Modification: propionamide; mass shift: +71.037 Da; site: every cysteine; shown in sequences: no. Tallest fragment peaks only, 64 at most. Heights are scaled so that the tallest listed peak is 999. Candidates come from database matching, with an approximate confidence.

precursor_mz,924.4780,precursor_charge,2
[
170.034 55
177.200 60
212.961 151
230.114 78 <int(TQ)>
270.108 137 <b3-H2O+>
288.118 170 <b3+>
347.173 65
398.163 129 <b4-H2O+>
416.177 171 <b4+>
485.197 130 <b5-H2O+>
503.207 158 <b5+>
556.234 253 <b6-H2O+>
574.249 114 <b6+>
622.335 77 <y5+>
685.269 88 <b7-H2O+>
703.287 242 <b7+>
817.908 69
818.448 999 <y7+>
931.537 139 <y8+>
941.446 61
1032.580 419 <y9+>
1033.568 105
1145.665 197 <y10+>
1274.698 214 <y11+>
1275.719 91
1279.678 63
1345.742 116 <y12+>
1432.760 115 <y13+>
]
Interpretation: (fo)-SATQSAEITIPVTFQAR (0.90)
Modified residues: formylation on the N-terminus
Theoretical neutral mass: 1846.9425 Da
Error: -0.6 ppm
Explained intensity: 85%
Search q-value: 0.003
Protein match: Heat shock protein beta-1 (HSPB1, Q3T149)
Residues: 168-184
Organism: Bos taurus

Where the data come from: Species of origin: Bos taurus. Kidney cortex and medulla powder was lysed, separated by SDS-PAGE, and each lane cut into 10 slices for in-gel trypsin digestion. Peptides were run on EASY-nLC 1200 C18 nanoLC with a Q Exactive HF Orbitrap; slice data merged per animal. Recorded for this sample: strain: German Holstein; material: kidney cortex and medulla; medium: total mixed ration, 15% crude protein. Enzymatic digestion was performed using trypsin. Data acquired on Q Exactive HF.